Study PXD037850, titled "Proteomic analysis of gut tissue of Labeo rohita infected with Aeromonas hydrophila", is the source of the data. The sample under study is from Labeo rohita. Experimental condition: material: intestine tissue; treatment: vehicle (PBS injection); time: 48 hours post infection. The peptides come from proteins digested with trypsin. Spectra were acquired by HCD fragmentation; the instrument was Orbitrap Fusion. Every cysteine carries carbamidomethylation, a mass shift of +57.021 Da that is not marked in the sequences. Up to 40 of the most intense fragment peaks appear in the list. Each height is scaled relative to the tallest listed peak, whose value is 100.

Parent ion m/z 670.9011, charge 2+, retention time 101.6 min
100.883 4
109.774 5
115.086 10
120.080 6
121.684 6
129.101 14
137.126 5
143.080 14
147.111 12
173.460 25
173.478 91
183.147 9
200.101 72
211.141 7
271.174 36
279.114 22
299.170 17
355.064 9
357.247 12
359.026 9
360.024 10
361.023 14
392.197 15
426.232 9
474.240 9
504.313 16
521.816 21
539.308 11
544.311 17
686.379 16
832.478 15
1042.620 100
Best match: (+43.01)-VGVPLTNIFPLK (probable, 85%) or another sequence or form (unlikely, 15%)
Formula: C64H105N15O16
Calculated monoisotopic mass: 1339.7864 Da
Precursor error: +0.9 ppm
Intensity explained: 60%
Backbone bonds with an ion: 7 of 11
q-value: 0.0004
Order not fixed by the main ion series: P4-L5, T6-I8, P10-L11
Matched peaks:
ion	m/z
a1	115.086
Imm-F	120.080
y1-18	129.101
b1	143.080
y1	147.111
internal-PL-28	183.147
b2	200.101
internal-PL	211.141
a3	271.174
b3	299.170
y3	357.247
internal-PLTN	426.232
y4	504.313
y9^2+	521.816
internal-PLTNIF	686.379
y7	832.478
y9	1042.620